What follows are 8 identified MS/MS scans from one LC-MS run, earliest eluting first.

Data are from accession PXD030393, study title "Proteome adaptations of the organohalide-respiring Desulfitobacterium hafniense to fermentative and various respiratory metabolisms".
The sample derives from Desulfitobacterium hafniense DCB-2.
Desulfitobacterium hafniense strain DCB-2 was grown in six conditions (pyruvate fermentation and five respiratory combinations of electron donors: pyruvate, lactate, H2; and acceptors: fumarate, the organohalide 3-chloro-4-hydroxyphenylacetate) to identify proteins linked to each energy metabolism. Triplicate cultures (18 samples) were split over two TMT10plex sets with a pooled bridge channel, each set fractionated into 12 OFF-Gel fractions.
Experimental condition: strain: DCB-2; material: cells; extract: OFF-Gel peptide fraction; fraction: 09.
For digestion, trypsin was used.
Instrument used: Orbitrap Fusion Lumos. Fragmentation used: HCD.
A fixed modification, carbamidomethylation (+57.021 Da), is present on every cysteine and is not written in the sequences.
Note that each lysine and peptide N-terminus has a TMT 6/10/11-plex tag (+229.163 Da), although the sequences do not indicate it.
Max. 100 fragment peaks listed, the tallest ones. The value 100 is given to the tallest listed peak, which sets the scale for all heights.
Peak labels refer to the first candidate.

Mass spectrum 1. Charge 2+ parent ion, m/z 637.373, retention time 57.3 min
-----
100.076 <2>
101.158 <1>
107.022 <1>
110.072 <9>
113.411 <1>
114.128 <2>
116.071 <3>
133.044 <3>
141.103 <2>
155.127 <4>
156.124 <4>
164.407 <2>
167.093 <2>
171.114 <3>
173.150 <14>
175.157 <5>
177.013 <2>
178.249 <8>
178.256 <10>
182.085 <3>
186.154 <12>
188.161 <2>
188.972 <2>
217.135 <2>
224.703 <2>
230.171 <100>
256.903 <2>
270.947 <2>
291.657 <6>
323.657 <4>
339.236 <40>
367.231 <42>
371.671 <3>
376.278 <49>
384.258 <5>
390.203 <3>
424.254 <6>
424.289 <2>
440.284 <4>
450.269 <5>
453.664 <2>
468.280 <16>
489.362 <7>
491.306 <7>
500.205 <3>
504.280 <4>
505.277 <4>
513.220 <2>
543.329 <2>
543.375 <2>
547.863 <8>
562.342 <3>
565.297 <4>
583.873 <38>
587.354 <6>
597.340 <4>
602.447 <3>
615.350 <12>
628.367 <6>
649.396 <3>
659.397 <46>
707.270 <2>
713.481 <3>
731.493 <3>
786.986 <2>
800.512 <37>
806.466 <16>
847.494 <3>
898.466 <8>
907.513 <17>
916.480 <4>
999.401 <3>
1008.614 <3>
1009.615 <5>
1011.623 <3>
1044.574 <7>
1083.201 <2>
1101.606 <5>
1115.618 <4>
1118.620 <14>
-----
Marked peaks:
110.07,immonium H
230.17,intact tag
339.24,a1
367.23,b1
376.28,y1
440.28,a2
450.27,b2-H2O
468.28,b2
491.31,y2
562.34,y3
587.35,a3
597.34,b3-H2O
615.35,b3
628.37,parent-H2O 2+
659.40,y4
806.47,y5
898.47,b6
907.51,y6
Possible identities:
1) HTFPADK, firm, 99%
Mods: only the fixed ones; Matched intensity: 56%; Protein match: Arylsulfotransferase (Dhaf_3734, B8FRJ0); Organism: Desulfitobacterium hafniense; Precursor neutral mass: 1272.731 Da

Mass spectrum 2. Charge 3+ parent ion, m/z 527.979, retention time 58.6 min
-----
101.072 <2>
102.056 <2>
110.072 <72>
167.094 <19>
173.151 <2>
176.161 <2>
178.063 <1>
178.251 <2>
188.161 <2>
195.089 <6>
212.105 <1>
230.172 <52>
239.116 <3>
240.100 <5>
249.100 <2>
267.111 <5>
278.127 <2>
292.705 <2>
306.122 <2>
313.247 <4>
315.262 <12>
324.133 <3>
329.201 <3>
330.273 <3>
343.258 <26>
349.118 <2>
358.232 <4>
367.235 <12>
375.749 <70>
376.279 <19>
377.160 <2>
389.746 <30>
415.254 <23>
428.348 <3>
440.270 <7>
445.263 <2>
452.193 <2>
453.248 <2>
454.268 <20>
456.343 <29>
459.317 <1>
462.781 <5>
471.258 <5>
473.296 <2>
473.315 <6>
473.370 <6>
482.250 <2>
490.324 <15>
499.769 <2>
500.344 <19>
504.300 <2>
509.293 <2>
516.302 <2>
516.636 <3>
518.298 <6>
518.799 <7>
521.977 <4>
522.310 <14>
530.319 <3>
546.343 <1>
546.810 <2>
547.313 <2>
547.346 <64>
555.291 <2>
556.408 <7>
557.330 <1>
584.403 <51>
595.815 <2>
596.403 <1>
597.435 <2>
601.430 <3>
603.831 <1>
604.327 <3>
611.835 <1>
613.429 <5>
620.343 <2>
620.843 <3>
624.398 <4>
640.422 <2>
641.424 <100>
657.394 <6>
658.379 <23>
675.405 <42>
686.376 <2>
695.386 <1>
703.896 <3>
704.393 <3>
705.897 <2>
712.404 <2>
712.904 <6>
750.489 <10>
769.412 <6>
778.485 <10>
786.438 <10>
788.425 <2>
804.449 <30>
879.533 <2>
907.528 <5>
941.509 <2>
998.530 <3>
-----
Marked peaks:
101.07,immonium Q
102.06,immonium E
110.07,immonium H
167.09,internal GH-CO
195.09,internal GH
230.17,intact tag
239.12,internal HE-CO
249.10,internal HE-H2O
267.11,internal HE
306.12,internal GHE-H2O
315.26,a1
324.13,internal GHE
343.26,b1
376.28,y1
389.75,b5 2+
428.35,a2
445.26,b6-H2O 2+
452.19,internal QGHE
454.27,b6 2+
456.34,b2
471.26,y6 2+
473.30,y2-NH3
490.32,y2
499.77,y7 2+
509.29,b7-H2O 2+
518.30,b7 2+
518.80,b7 2+ isotope
521.98,parent-H2O 3+
522.31,parent-NH3 3+
530.32,y3-NH3
546.81,b8 2+
547.31,b8 2+ isotope
547.35,y3
555.29,y8-NH3 2+
556.41,a3
584.40,b3
603.83,b9 2+
613.43,a4
620.34,y9 2+
624.40,b4-NH3
641.42,b4
657.39,y4-H2O
658.38,y4-NH3
675.41,y4
750.49,a5
778.49,b5
786.44,y5-H2O
804.45,y5
879.53,a6
907.53,b6
941.51,y6
998.53,y7
Possible identities:
1) ILQGHEQGNK, firm, 99%
Mods: only the fixed ones; Matched intensity: 76%; Protein match: Ferredoxin (Dhaf_1265, B8G1A7); Organism: Desulfitobacterium hafniense; Precursor neutral mass: 1580.915 Da

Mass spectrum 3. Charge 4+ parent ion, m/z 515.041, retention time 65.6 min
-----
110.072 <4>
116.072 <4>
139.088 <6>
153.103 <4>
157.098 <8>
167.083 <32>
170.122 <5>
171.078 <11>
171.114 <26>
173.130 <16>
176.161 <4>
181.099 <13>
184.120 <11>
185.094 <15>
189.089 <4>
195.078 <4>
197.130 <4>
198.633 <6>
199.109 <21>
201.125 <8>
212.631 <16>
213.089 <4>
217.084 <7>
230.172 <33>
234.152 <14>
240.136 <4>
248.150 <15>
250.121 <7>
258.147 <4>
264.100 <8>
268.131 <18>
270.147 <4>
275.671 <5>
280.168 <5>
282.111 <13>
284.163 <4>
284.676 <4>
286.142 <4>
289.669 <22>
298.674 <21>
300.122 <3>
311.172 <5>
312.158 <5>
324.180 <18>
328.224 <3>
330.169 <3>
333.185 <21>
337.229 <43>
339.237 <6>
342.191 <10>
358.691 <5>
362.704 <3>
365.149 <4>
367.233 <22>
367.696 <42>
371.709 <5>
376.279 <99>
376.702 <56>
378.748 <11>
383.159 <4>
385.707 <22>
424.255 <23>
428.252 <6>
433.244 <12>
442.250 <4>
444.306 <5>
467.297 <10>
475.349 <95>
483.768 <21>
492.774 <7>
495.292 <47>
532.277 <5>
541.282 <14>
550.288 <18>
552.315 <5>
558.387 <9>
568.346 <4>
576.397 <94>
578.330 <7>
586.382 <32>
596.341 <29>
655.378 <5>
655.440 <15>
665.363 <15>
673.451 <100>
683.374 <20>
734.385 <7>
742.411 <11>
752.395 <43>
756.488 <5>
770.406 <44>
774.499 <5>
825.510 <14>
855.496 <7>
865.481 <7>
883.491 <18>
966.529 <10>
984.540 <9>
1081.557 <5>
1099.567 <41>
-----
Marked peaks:
110.07,immonium H
157.10,internal PS-CO
167.08,internal PS-H2O
171.08,internal TS-H2O
171.11,internal TP-CO
173.13,internal SL-CO
181.10,internal TP-H2O
184.12,b1 2+
185.09,internal PS
189.09,internal TS
199.11,internal TP
201.13,internal SL
212.63,b2 2+
213.09,internal DP
217.08,internal TD
230.17,intact tag
248.15,b3 2+
268.13,internal PST-H2O
282.11,internal DPS-H2O
286.14,internal PST
289.67,b4-H2O 2+
298.67,b4 2+
300.12,internal DPS
312.16,internal LTD-H2O
328.22,y4-H2O 2+
330.17,internal LTD
333.19,b5-H2O 2+
337.23,y4 2+
339.24,a1
342.19,b5 2+
367.23,b1
376.28,y1
376.70,b6-H2O 2+
378.75,y5-H2O 2+
385.71,b6 2+
424.26,b2
433.24,b7-H2O 2+
442.25,b7 2+
467.30,a3
475.35,y2
483.77,b8-H2O 2+
492.77,b8 2+
495.29,b3
541.28,b9-H2O 2+
550.29,b9 2+
558.39,y3-H2O
568.35,a4
576.40,y3
578.33,b4-H2O
596.34,b4
655.38,a5
655.44,y4-H2O
665.36,b5-H2O
673.45,y4
683.37,b5
742.41,a6
752.40,b6-H2O
756.49,y5-H2O
770.41,b6
774.50,y5
855.50,a7
865.48,b7-H2O
883.49,b7
966.53,b8-H2O
984.54,b8
1081.56,b9-H2O
1099.57,b9
Possible identities:
1) HGATSSLTDPSTPTVK, firm, 99%
Mods: only the fixed ones; Matched intensity: 84%; Protein match: FAD-dependent protein C-terminal domain-containing protein (Dhaf_1155, B8G0Z9); Organism: Desulfitobacterium hafniense; Precursor neutral mass: 2056.135 Da

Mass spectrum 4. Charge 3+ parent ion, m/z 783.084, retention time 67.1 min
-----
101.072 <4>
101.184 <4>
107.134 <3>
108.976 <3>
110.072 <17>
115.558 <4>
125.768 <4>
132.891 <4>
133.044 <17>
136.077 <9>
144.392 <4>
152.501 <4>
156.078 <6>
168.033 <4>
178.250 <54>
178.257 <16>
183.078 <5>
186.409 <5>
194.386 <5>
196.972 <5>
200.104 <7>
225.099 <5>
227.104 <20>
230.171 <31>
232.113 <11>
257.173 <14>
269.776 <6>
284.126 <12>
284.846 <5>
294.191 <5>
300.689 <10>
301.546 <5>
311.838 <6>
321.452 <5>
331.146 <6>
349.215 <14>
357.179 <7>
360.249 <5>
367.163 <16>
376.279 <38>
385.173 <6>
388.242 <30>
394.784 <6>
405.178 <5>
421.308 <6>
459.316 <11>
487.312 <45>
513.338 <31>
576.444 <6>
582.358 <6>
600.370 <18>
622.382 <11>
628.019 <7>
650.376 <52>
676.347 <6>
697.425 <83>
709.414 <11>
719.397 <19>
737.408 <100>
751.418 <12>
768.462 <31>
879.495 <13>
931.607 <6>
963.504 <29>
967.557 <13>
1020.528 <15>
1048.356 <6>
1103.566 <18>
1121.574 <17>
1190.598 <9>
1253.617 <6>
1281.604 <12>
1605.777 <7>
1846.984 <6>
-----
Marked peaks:
101.07,immonium Q
110.07,immonium H
133.04,immonium C(cam)
136.08,immonium Y
200.10,internal AQ
225.10,internal SH
227.10,internal PE
230.17,intact tag
257.17,y2 2+
284.13,internal PEG
300.69,y3 2+
331.15,internal CVA
349.22,y4 2+
360.25,a2
376.28,y1
385.17,internal PEGT
388.24,b2
459.32,a3
487.31,b3
513.34,y2
582.36,y3-H2O
600.37,y3
622.38,a4
650.38,b4
697.43,y4
709.41,a5
719.40,b5-H2O
737.41,b5
768.46,y5
879.50,y6-NH3
963.50,b7
967.56,y7
1020.53,b8
1103.57,b9-H2O
1121.57,b9
1253.62,a10
1281.60,b10
Possible identities:
1) SAVYSPEGTCVAQAPSHK, firm, 99%
Mods: only the fixed ones; Matched intensity: 74%; Protein match: Nitrilase/cyanide hydratase and apolipoprotein N-acyltransferase (Dhaf_1800, B8FQF6); Organism: Desulfitobacterium hafniense; Precursor neutral mass: 2346.230 Da

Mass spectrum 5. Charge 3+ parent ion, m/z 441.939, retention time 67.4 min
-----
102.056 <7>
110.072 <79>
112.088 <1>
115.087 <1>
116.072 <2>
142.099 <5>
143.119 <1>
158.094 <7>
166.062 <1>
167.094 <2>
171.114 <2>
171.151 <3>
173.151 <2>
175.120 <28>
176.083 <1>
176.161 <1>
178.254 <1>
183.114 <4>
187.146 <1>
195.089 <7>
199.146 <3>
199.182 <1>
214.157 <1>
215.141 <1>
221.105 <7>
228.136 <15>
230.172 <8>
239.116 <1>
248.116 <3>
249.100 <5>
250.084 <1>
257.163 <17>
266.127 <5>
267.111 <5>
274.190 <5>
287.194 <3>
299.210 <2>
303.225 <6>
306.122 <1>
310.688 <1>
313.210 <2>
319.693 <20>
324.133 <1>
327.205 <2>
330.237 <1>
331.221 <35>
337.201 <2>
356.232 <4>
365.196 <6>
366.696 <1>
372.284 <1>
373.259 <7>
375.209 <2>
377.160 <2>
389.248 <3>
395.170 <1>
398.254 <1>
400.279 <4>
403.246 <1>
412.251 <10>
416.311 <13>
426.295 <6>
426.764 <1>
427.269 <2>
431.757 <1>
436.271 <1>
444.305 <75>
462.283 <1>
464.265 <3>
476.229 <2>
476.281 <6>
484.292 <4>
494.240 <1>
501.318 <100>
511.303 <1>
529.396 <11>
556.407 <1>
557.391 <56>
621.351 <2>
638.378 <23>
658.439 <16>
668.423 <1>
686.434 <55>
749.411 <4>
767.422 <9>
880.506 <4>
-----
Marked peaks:
102.06,immonium E
110.07,immonium H
112.09,immonium R-NH3
143.12,internal AV-CO
158.09,y1-NH3
167.09,internal HG-CO
171.11,internal AV
171.15,internal VV-CO
175.12,y1
195.09,internal HG
199.15,internal VV
228.14,internal GAV
230.17,intact tag
239.12,internal EH-CO
249.10,internal EH-H2O
257.16,y2-NH3
266.13,internal HGA
267.11,internal EH
274.19,y2
303.23,a1
306.12,internal EHG-H2O
319.69,y6 2+
324.13,internal EHG
327.21,internal GAVV
331.22,b1
356.23,y3-NH3
365.20,internal HGAV
373.26,y3
375.21,y7-H2O 2+
395.17,internal EHGA
403.25,b5-H2O 2+
412.25,b5 2+
416.31,a2
426.30,b2-H2O
427.27,y4-NH3
431.76,b6-H2O 2+
444.31,b2
476.28,b7 2+
484.29,y5-NH3
501.32,y5
529.40,a3
557.39,b3
621.35,y6-NH3
638.38,y6
658.44,a4
668.42,b4-H2O
686.43,b4
749.41,y7-H2O
767.42,y7
Possible identities:
1) TLLEHGAVVR, firm, 99%
Mods: only the fixed ones; Matched intensity: 90%; Protein match: precorrin-2 dehydrogenase (Dhaf_3356, B8G2M4); Organism: Desulfitobacterium hafniense; Precursor neutral mass: 1322.795 Da

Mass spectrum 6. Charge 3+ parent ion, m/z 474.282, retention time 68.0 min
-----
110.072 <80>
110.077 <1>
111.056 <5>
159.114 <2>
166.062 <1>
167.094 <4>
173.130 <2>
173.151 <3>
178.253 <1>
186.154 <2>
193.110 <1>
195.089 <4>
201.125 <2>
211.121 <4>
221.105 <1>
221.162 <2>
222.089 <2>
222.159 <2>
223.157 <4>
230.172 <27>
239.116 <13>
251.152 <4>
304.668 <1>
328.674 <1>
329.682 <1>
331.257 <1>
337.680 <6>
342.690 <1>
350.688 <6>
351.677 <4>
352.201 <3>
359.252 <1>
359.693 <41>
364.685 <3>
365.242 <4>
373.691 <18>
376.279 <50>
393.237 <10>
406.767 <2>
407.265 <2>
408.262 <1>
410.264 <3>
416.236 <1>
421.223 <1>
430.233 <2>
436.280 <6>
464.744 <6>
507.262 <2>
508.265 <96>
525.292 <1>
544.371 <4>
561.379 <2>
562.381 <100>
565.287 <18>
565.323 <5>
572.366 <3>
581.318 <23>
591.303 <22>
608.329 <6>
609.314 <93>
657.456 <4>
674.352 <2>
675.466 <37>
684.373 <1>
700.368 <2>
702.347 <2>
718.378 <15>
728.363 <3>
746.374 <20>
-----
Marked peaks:
110.07,immonium H
173.13,internal LS-CO
201.13,internal LS
211.12,internal TH-CO
221.11,internal TH-H2O
223.16,internal HL-CO
230.17,intact tag
239.12,internal TH
251.15,internal HL
352.20,internal THL
359.25,y1-NH3
364.69,b4-H2O 2+
365.24,a1
373.69,b4 2+
376.28,y1
393.24,b1
406.77,y5 2+
421.22,b5-H2O 2+
430.23,b5 2+
464.74,b6-H2O 2+
508.27,b2
544.37,y3-H2O
562.38,y3
581.32,a3
591.30,b3-H2O
609.31,b3
657.46,y4-H2O
675.47,y4
718.38,a4
728.36,b4-H2O
746.37,b4
Possible identities:
1) YDTHLSVK, firm, 99%
Mods: only the fixed ones; Matched intensity: 81%; Protein match: Arylsulfotransferase (Dhaf_0171, B8FZF6); Organism: Desulfitobacterium hafniense; Precursor neutral mass: 1419.824 Da

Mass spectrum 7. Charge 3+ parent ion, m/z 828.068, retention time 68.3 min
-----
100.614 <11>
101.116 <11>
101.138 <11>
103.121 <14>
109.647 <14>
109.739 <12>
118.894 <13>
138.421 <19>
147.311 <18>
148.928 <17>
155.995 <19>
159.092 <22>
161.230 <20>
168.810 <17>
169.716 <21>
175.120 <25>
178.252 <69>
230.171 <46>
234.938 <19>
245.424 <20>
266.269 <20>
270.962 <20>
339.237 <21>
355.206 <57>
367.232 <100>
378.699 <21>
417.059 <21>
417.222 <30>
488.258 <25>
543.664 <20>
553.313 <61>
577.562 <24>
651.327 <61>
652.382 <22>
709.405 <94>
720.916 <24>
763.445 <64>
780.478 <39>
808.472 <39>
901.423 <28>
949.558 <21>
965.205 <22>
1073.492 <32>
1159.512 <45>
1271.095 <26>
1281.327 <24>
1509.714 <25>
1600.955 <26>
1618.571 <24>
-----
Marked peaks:
159.09,immonium W
175.12,y1
230.17,intact tag
339.24,a1
355.21,b4 2+
367.23,b1
417.22,y4
488.26,y5
553.31,b2
651.33,y6
652.38,b3
709.41,b4
780.48,a5
808.47,b5
901.42,y8
1159.51,y11
Possible identities:
1) HWVGVQGTNDSGNSYYAGANR, firm, 99%
Mods: only the fixed ones; Matched intensity: 49%; Protein match: N-acetylmuramoyl-L-alanine amidase (Dhaf_2966, B8FYR6); Organism: Desulfitobacterium hafniense; Precursor neutral mass: 2481.182 Da

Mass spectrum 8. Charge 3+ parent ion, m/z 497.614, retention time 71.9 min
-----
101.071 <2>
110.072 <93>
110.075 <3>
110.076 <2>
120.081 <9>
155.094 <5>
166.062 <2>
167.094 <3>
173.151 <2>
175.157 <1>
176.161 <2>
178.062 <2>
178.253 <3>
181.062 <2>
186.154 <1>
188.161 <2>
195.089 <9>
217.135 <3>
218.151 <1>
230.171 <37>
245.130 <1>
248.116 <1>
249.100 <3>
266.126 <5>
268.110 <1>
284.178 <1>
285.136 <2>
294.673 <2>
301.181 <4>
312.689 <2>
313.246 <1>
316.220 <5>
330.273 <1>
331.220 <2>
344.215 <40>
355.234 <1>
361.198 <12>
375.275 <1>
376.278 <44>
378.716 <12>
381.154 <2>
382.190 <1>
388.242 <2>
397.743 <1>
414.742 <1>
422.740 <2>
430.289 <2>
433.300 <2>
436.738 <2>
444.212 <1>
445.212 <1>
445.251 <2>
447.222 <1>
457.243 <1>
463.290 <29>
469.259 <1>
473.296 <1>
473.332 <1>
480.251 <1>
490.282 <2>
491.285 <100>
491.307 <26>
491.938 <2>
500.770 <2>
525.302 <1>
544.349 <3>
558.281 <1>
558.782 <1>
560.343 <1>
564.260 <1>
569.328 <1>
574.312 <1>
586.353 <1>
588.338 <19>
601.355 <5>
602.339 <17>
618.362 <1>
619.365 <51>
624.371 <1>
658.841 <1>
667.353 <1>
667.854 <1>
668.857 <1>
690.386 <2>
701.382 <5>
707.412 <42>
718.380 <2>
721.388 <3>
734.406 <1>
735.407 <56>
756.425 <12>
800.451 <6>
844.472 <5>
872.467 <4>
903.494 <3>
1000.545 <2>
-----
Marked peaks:
101.07,immonium Q
110.07,immonium H
120.08,immonium F
217.14,internal FP-CO
230.17,intact tag
245.13,internal FP
266.13,internal HQ
285.14,internal FH
301.18,y3-H2O 2+
316.22,a1
344.22,b1
376.28,y1
378.72,y4 2+
381.15,internal HQD
382.19,internal PFH
436.74,b5 2+
463.29,a2
473.30,y2-H2O
491.29,b2
491.31,y2
491.94,parent-NH3 3+
500.77,b6 2+
558.28,b7 2+
558.78,b7 2+ isotope
560.34,a3
574.31,y7 2+
588.34,b3
601.36,y3-H2O
602.34,y3-NH3
619.37,y3
707.41,a4
718.38,b4-NH3
735.41,b4
756.43,y4
844.47,a5
872.47,b5
903.49,y5
1000.55,y6
Possible identities:
1) NFPFHQDK, firm, 99%
Mods: only the fixed ones; Matched intensity: 84%; Protein match: Chromosome segregation ATPase-like protein (Dhaf_0670, B8FVU9); Organism: Desulfitobacterium hafniense; Precursor neutral mass: 1489.820 Da